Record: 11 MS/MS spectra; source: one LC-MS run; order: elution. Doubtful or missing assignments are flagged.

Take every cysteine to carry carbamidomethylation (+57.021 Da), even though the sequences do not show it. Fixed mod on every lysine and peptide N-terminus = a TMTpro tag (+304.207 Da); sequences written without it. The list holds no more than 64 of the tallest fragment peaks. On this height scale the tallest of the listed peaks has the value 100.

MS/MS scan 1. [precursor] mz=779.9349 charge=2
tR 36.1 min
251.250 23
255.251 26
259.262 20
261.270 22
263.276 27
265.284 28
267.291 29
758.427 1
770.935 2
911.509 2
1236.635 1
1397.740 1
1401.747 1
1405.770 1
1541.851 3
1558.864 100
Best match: NQTGGSTASK
Posterior probability: 60%
Assignments: 770.935 = precursor-18(2+), 911.509 = y7, 1558.864 = precursor

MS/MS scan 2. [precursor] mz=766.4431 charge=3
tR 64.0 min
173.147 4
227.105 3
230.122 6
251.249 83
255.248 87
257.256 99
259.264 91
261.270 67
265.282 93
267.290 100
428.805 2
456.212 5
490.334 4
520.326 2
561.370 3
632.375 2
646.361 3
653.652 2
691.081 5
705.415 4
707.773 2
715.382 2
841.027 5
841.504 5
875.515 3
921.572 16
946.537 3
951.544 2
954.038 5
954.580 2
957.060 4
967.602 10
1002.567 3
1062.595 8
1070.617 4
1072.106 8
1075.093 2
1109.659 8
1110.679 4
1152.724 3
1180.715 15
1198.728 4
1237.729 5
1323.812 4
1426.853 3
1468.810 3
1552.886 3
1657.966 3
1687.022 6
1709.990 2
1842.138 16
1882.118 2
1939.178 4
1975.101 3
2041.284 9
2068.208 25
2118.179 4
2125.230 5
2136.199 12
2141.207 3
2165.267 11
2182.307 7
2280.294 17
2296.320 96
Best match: KTEAAATAGKPEPN
Posterior probability: 50%
Assignments: 456.212 = y4, 632.375 = b7-18(2+), 705.415 = b9(2+), 921.572 = b10(2+), 967.602 = b3, 1109.659 = b5, 1152.724 = a6, 1180.715 = b6, 1842.138 = b10, 1939.178 = b11, 2068.208 = b12, 2165.267 = b13

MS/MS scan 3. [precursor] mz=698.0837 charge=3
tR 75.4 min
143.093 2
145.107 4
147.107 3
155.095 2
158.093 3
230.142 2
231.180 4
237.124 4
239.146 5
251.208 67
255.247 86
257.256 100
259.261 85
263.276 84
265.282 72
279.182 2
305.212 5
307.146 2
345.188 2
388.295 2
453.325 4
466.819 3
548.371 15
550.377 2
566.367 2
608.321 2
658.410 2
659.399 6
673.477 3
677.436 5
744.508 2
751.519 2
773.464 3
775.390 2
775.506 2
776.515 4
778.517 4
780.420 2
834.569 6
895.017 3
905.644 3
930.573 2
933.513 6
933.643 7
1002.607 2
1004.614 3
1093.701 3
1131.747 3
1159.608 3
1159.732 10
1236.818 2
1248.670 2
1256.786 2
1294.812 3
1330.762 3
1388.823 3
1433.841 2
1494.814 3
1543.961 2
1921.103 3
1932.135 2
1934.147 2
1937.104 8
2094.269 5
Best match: PKVPEPCQPK
Posterior probability: 70%
Assignments: 305.212 = intact tag, 548.371 = y2, 659.399 = y3-17, 834.569 = b2, 905.644 = a3, 933.513 = y5, 933.643 = b3, 1159.608 = y7, 1159.732 = b5, 1256.786 = b6

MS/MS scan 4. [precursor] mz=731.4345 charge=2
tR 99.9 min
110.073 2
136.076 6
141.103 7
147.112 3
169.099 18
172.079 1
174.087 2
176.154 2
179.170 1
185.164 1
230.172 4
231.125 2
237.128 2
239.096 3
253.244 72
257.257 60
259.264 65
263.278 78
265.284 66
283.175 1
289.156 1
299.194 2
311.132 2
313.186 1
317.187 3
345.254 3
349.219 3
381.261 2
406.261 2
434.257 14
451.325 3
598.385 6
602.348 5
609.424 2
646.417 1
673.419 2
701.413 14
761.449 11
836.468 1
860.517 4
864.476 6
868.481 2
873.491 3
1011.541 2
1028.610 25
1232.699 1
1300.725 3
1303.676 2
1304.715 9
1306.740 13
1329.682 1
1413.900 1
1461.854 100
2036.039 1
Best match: EPAVYFK
Posterior probability: 98%
Assignments: 136.076 = immonium Y, 406.261 = a1, 434.257 = b1, 451.325 = y1, 598.385 = y2, 602.348 = b3, 673.419 = a4, 701.413 = b4, 761.449 = y3, 860.517 = y4, 864.476 = b5, 1011.541 = b6, 1028.610 = y6, 1461.854 = precursor

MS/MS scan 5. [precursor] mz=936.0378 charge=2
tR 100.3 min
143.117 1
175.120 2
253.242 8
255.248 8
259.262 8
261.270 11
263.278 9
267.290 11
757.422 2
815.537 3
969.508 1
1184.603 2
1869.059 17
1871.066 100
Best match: IVGIQSPDQQAALAR
Posterior probability: 90%
Assignments: 175.120 = y1, 757.422 = y7, 815.537 = b5, 969.508 = y9, 1184.603 = y11, 1871.066 = precursor

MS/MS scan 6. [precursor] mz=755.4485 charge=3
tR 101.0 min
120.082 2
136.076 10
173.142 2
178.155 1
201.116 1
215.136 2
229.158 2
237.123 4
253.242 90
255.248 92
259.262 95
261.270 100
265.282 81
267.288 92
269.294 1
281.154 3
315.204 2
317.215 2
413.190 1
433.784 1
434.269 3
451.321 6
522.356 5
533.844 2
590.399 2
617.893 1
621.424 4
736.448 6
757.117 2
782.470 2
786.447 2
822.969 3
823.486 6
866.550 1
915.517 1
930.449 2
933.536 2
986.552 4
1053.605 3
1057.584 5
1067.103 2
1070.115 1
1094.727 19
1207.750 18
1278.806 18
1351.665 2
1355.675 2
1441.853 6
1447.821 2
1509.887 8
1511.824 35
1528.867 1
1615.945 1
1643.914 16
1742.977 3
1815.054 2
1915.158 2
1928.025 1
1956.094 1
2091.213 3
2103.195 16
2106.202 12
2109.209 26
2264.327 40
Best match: KEVEIAYSDVAK
Posterior probability: 90%
Assignments: 136.076 = immonium Y, 433.784 = b2(2+), 451.321 = y1, 522.356 = y2, 621.424 = y3, 736.448 = y4, 823.486 = y5, 866.550 = b2, 986.552 = y6, 1057.584 = y7, 1207.750 = b5, 1278.806 = b6, 1441.853 = b7, 1528.867 = b8, 1643.914 = b9, 1742.977 = b10, 2264.327 = precursor

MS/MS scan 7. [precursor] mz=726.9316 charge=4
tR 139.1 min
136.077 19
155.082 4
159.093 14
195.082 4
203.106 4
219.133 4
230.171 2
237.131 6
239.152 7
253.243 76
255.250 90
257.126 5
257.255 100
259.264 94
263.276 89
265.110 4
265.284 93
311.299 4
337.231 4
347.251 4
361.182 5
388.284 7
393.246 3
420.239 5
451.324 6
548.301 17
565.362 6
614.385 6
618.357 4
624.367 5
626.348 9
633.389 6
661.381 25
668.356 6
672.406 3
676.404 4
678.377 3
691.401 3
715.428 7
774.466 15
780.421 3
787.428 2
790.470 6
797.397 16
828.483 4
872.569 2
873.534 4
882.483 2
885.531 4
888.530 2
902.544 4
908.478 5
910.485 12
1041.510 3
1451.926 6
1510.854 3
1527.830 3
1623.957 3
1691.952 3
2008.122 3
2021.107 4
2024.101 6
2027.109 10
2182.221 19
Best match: DQLIVNLLKEEQT[-18.0106]PQNK
Posterior probability: 20%
Runners-up: DQLIVNLLKE[-18.0106]EQTPQNK (confidence 10%); DQLIVNLLKEE[-18.0106]QTPQNK (confidence 10%)
Assignments, taking the likeliest candidate: 420.239 = b1, 451.324 = y1, 548.301 = b2, 565.362 = y2, 633.389 = a3, 661.381 = b3, 774.466 = b4, 790.470 = y4, 873.534 = b5, 1691.952 = y9

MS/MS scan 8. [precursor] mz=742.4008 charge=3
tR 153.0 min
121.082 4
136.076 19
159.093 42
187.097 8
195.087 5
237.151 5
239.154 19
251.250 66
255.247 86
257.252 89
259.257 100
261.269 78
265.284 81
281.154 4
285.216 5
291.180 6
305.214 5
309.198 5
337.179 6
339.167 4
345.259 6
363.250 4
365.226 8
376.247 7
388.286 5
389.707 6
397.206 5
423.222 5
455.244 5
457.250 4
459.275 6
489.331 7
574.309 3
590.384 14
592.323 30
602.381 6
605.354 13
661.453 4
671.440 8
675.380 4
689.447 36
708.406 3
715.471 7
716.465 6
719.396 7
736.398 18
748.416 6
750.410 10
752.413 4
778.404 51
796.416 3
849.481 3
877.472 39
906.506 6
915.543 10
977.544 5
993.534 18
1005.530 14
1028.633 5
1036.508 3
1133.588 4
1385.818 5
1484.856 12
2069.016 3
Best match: ASEWVQQVSGLMD[-18.0106]GK
Posterior probability: 90%
Assignments: 159.093 = immonium W, 305.214 = intact tag, 376.247 = b1, 574.309 = b3-18, 592.323 = b3, 605.354 = y3, 736.398 = y4, 750.410 = a4, 778.404 = b4, 849.481 = y5, 877.472 = b5, 906.506 = y6, 993.534 = y7, 1005.530 = b6, 1133.588 = b7

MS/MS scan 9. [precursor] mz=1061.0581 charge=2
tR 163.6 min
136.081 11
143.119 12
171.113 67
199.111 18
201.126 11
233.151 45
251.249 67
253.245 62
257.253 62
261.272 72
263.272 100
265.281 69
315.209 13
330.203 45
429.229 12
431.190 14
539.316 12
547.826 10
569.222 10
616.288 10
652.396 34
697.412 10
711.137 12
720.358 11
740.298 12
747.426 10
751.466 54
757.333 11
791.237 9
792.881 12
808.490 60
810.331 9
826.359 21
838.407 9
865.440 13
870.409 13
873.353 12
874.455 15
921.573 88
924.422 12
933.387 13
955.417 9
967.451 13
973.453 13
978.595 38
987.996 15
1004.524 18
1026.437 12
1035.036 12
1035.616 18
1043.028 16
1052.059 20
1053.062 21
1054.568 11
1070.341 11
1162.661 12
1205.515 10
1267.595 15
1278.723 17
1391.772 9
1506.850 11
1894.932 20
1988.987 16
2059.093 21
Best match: FSLVGIGGQDLNDGNPTL
Posterior probability: 99%
Assignments: 233.151 = y2, 330.203 = y3, 539.316 = b2, 616.288 = y6, 652.396 = b3, 751.466 = b4, 808.490 = b5, 921.573 = b6, 978.595 = b7, 1035.616 = b8, 1052.059 = precursor-18(2+), 1391.772 = b11

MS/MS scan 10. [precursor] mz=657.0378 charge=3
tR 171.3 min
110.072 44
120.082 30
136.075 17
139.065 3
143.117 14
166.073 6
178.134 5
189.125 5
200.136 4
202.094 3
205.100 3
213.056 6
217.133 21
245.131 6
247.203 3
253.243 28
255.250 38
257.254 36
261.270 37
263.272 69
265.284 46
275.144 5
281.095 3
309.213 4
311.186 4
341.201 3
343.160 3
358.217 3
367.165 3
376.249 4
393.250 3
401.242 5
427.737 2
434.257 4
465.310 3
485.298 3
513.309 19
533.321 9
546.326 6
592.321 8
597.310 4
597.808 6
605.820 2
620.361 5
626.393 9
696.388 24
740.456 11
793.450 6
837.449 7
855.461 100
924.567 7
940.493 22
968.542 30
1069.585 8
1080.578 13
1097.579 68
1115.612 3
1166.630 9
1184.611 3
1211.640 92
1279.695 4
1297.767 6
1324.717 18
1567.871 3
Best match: AHLNDIENIVPFLGI
Posterior probability: 99%
Assignments: 110.072 = immonium H, 120.082 = immonium F, 189.125 = y2, 343.160 = int LND, 376.249 = b1, 513.309 = b2, 546.326 = y5, 597.310 = b8-18(2+), 597.808 = b8-17(2+), 626.393 = b3, 837.449 = b5-18, 855.461 = b5, 968.542 = b6, 1080.578 = b7-17, 1097.579 = b7, 1211.640 = b8, 1324.717 = b9

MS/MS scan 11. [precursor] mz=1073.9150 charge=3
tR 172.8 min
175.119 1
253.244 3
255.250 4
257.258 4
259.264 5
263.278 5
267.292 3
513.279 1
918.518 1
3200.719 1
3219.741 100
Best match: VGSAADIPINISETDLSLLTATVVPPSGR, carrying a sodium ion in place of a proton (+21.982 Da) at an undetermined site
Posterior probability: 40%
Assignments: 175.119 = y1, 513.279 = y5, 918.518 = b7, 3219.741 = precursor

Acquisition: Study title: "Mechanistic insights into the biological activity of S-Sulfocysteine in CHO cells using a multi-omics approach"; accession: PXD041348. Sample from Cricetulus griseus. The study examines how S-sulfocysteine, a cysteine derivative used in feeds, is taken up and metabolized by antibody-producing CHO-K1 GS cells during a fed-batch process. Cells fed cysteine or S-sulfocysteine were sampled over culture days for metabolomics and TMT-based proteomics. These runs are high-pH fractions of one TMT-multiplexed day-10 proteome sample. Sample details: run type: fraction series; strain: CHO-K1 GS; material: cells; extract: tryptic peptides, high pH reversed-phase fraction; fraction: fraction 3. Proteins were proteolysed with trypsin. For these measurements the instrument was timsTOF Pro.